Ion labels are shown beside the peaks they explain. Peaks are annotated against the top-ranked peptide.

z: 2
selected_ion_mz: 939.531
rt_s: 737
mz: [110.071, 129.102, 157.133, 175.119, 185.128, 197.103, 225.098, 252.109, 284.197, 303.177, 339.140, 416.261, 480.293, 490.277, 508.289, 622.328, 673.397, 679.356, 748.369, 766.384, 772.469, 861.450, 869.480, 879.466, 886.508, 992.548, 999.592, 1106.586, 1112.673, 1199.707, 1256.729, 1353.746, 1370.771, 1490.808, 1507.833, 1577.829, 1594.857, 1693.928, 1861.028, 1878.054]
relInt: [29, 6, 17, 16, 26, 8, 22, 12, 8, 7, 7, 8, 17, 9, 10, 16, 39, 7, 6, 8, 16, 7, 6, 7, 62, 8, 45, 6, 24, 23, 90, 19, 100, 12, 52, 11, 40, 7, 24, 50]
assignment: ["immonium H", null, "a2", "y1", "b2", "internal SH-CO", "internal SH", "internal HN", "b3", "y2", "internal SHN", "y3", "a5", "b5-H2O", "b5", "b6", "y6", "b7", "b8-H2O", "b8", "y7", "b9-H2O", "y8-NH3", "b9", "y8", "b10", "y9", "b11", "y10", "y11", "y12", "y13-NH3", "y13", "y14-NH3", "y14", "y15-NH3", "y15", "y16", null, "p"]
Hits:
1) ALVSHNGSLINVGSLLQR: 99%
Modified residues: none | Molecular formula: C81H140N26O25 | Calculated mass: 1877.0483 Da | Backbone bonds with an ion: 14 of 17 | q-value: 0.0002 | Precursor neutral mass: 1877.047 Da

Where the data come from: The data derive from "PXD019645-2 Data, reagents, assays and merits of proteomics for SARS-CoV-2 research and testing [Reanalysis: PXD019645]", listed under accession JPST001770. Protease for the digest: trypsin. Spectra were acquired on Orbitrap Fusion Lumos.